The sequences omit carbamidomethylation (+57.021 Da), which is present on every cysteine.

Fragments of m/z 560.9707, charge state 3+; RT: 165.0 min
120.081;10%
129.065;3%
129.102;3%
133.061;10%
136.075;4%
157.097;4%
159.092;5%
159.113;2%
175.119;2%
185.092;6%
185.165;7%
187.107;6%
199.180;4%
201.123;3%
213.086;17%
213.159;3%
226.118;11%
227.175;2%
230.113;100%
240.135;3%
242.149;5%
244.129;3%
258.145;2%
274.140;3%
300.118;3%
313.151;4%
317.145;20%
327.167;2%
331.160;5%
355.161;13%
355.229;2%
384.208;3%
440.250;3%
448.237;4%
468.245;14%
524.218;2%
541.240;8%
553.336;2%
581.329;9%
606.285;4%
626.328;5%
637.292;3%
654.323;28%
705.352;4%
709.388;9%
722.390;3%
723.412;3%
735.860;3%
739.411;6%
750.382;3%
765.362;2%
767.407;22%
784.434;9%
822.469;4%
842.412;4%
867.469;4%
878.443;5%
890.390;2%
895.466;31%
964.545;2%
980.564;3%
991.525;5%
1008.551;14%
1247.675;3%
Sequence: WPQELLQLLGSVSPN
Match probability: 99%
Competing matches: none found
PTMs: none; Calculated mass: 1679.8883 Da; Precursor mass error: +1.2 ppm; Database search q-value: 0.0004; From protein: Neurochondrin (Ncdn, Q9Z0E0); Species: Mus musculus; Neutral mass: 1679.890 Da; Specificity: one end was not made by the enzyme
Ions assigned:
230.113 y2
895.466 b7
654.323 b5
767.407 b6
317.145 y3
213.086 y2-NH3
468.245 int(PQEL)
1008.551 b8
355.161 int(PQE)
226.118 int(PQ)
133.061 y1
581.329 int(PQELL)
709.388 int(PQELLQ)
541.240 b4
187.107 int(SV)
739.411 a6
185.092 int(SP)
331.160 int(GSVS)
626.328 a5
878.443 b7-NH3
159.092 immonium W
242.149 int(LQ)
991.525 b8-NH3
867.469 a7
199.180 int(LL-CO)
157.097 int(SP-CO)
240.135 int(LGS-H2O)
637.292 b5-NH3
244.129 int(GSV)
300.118 y3-NH3
1247.675 b11-H2O
750.382 b6-NH3
274.140 int(SVS)
227.175 int(LL)
524.218 b4-NH3
159.113 int(SV-CO)
258.145 int(LGS)

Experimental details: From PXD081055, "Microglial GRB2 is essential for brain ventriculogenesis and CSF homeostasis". The sample was prepared from Mus musculus. Recorded for this sample: material: whole brain; genotype: wild type (Grb2 fl/fl control). The digestion used trypsin. Instrument: Q Exactive Plus (fragmentation by HCD).